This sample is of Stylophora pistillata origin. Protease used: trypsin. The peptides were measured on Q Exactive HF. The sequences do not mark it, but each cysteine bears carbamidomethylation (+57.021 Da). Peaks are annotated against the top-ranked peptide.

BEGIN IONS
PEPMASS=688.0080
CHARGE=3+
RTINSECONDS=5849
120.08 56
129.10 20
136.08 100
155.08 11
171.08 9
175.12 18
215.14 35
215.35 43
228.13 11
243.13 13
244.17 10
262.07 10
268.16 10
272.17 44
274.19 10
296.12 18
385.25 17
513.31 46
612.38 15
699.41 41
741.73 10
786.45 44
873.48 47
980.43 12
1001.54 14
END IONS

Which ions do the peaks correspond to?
{"y(1) +R": 175.12, "y(2) +P": 272.17, "y(3) +L": 385.25, "y(4) +Q": 513.31, "y(5) +V": 612.38, "y(6) +S": 699.41, "y(7) +S": 786.45, "y(8) +S": 873.48, "y(10) +GA": 1001.54, "b(2) +EI": 243.13, "a(2)": 215.14, "internal-GP": 155.08, "internal-VQ": 228.13, "internal-IGP": 268.16, "Imm-Y": 136.08}

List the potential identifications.
1) EIGPLEDGSYGASSSVQLPR - very high